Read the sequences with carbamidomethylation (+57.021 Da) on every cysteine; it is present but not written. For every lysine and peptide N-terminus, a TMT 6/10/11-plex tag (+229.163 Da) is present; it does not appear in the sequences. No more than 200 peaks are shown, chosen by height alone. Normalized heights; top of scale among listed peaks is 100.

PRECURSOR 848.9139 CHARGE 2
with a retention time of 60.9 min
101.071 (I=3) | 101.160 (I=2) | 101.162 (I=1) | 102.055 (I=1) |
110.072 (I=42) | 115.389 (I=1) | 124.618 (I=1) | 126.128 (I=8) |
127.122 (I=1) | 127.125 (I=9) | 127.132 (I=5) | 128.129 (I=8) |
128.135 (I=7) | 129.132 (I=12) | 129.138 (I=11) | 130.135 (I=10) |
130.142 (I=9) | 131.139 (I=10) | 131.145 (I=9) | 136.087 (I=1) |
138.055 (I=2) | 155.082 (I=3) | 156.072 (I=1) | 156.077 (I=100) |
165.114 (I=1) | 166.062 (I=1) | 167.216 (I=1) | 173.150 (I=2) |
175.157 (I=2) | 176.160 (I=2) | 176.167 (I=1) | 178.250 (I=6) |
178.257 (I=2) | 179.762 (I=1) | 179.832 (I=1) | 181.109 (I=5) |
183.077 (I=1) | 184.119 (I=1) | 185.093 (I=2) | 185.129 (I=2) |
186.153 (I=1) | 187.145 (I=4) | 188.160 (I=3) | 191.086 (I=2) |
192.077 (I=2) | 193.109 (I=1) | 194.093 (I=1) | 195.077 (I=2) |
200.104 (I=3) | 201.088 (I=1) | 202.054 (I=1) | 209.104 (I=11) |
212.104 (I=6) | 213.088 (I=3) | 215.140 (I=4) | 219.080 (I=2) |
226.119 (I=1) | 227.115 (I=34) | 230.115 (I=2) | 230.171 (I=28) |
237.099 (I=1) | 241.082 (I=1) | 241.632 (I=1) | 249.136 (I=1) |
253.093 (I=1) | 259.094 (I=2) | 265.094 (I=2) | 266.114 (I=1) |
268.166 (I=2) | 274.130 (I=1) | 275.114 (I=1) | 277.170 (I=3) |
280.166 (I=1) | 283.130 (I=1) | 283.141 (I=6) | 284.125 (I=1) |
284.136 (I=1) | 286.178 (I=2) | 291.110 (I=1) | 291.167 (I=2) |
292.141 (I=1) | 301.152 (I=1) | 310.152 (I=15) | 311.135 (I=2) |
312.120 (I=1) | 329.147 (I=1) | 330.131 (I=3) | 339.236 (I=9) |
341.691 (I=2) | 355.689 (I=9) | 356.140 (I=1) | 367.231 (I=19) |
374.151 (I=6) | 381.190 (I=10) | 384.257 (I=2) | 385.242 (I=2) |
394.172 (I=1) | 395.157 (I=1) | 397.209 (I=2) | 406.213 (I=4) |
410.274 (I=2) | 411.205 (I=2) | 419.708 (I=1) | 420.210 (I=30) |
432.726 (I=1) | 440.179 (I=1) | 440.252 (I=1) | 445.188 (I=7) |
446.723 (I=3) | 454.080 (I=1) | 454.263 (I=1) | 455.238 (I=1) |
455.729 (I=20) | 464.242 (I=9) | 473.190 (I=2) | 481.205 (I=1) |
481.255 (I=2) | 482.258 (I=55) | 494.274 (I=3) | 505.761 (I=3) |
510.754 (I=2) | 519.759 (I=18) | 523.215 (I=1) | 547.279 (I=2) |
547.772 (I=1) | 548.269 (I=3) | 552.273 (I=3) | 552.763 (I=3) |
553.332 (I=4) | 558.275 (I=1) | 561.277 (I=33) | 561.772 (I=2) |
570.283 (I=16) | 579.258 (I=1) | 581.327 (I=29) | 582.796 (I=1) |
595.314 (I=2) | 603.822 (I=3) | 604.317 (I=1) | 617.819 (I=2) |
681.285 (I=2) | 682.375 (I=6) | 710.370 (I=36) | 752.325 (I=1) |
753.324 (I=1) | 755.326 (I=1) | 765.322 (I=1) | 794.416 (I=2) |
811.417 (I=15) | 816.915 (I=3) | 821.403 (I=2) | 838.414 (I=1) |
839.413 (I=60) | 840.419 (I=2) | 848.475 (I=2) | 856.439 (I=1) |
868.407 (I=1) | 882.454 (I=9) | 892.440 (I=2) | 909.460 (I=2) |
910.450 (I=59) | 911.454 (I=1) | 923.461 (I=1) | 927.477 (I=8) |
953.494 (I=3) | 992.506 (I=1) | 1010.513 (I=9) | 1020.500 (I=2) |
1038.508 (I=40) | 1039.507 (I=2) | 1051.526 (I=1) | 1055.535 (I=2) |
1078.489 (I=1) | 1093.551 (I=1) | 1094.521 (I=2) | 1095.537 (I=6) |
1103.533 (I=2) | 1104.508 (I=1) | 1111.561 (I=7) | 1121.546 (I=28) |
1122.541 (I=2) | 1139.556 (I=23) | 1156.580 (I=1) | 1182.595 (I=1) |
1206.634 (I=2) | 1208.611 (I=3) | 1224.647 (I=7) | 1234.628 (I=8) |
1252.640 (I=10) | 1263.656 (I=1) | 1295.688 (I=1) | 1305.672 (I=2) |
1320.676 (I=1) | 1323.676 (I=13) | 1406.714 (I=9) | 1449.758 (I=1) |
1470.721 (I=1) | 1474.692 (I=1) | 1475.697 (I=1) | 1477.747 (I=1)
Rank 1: HDVEEAQTLAM[Oxidation]AH - very high, 99%
PTMs: oxidation on M11; Chemical formula: C68[13C]4H114N19[15N]O25S; Calculated mass: 1695.8089 Da; Precursor mass error: +2.5 ppm; Explained intensity: 81%; Cleavage: one end was not made by the enzyme; Order taken from the database: none
Fragment annotation: y1 156.077, y2 227.115, y3 374.151, y4 445.188, y5 558.275, b1 367.231, b2 482.258, b3 581.327, b4 710.370, b5 839.413, b6 910.450, b6++ 455.729, b7 1038.508, b7++ 519.759, b8 1139.556, b8++ 570.283, b9 1252.640, b10 1323.676, b11 1470.721, y2-H2O 209.104, y3-CH4SO 310.152, y3-H2O 356.140, y4-CH4SO 381.190, y5-CH4SO 494.274, y8-CH4SO 794.416, y9-CH4SO 923.461, b2-H2O 464.242, b5-H2O 821.403, b6-H2O 892.440, b6-H2O++ 446.723, b7-H2O 1020.500, b7-H2O++ 510.754, b8-H2O 1121.546, b8-H2O++ 561.277, b9-H2O 1234.628, b9-H2O++ 617.819, b10-H2O 1305.672, b11-CH4SO 1406.714, b12-CH4SO 1477.747, a1 339.236, a2 454.263, a3 553.332, a4 682.375, a5 811.417, a6 882.454, a7 1010.513, a8 1111.561, a9 1224.647, a10 1295.688, parent-CH4SO++ 816.915, int. EA-H2O 183.077, int. LA 185.129, int. TL-CO 187.145, int. AM[Oxidation]-CO 191.086, int. AQ 200.104, int. EA 201.088, int. QT-H2O 212.104, int. TL 215.140, int. AM[Oxidation] 219.080, int. QT 230.115, int. EE-H2O 241.082, int. EE 259.094, int. TLA-H2O 268.166, int. AQT-H2O 283.141, int. TLA 286.178, int. AQT 301.152, int. EAQ-H2O 311.135, int. EEA-H2O 312.120, int. EAQ 329.147, int. EEA 330.131, int. DVEE 473.190, imm. Q 101.071, imm. E 102.055, imm. H 110.072, whole tag 230.171, reporter 126.128, reporter 127.122, reporter 127.125, reporter 127.132, reporter 128.129, reporter 128.135, reporter 129.132, reporter 129.138, reporter 130.135, reporter 130.142, reporter 131.139, reporter 131.145, b5 13C 840.419, b6 13C 911.454, b7 13C 1039.507, b8-H2O 13C 1122.541

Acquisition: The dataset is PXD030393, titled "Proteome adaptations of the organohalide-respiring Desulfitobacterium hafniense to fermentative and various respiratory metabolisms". Organism: Desulfitobacterium hafniense DCB-2. The sample: strain: DCB-2; material: cells; extract: OFF-Gel peptide fraction; fraction: 02. Proteins were subjected to digestion with trypsin. Fragmentation: HCD; instrument: Orbitrap Fusion Lumos.